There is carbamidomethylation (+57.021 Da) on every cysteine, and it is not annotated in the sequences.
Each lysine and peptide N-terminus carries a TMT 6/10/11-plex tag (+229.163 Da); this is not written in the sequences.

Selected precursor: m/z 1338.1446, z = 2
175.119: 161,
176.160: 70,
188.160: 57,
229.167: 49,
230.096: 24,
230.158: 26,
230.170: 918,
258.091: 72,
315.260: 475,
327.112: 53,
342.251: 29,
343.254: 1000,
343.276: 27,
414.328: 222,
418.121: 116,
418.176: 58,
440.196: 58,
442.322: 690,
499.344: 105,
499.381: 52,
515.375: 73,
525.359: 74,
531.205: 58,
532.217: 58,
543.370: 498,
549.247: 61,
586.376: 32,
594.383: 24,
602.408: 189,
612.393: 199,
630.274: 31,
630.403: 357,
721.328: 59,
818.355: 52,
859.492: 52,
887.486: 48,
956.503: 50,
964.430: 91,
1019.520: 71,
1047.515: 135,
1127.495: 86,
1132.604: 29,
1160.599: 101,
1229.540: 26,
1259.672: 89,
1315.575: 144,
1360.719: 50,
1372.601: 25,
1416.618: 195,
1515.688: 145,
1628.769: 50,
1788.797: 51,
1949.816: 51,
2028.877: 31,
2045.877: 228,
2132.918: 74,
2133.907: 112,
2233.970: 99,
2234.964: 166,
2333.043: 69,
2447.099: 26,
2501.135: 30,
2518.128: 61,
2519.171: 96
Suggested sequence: LVTSPCCIVTSTYGWTANMER, 99%
Modifications: only the fixed ones
Calculated mass: 2674.2756 Da
Share of listed intensity explained: 88%
From protein: Heat shock protein HSP 90-alpha (HSP90AA1, P07900)
Position in protein: 592-612
Observed mass: 2674.275 Da
Order taken from the database: P5-C6, S11-T12, G14-W15, T16-A17, N18-E20
Explained peaks: 175.119 y1 | 549.247 y4 | 721.328 y6 | 964.430 y8 | 1127.495 y9 | 1315.575 y11 | 1416.618 y12 | 1515.688 y13 | 1628.769 y14 | 1788.797 y15 | 2045.877 y17 | 2132.918 y18 | 2233.970 y19 | 2333.043 y20 | 343.254 b1 | 442.322 b2 | 543.370 b3 | 630.403 b4 | 887.486 b6 | 1047.515 b7 | 1160.599 b8 | 1259.672 b9 | 1360.719 b10 | 418.176 y3-NH3 | 532.217 y4-NH3 | 2028.877 y17-NH3 | 525.359 b3-H2O | 612.393 b4-H2O | 315.260 a1 | 414.328 a2 | 515.375 a3 | 602.408 a4 | 859.492 a6 | 1019.520 a7 | 1132.604 a8 | 230.096 PC-CO internal | 258.091 PC internal | 418.121 PCC internal | 531.205 PCCI internal | 630.274 PCCIV internal | 230.170 whole tag | 2133.907 y18+i | 2234.964 y19+i

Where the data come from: The sample is from Homo sapiens. Experimental condition: material: lung tissue; clinical group: never-smoker lung adenocarcinoma without EGFR or ALK alteration; extract: tryptic peptides, high-pH reversed-phase fraction, global proteome; fraction: 16. The protein sample was treated with trypsin for digestion. Acquisition: HCD on Q Exactive.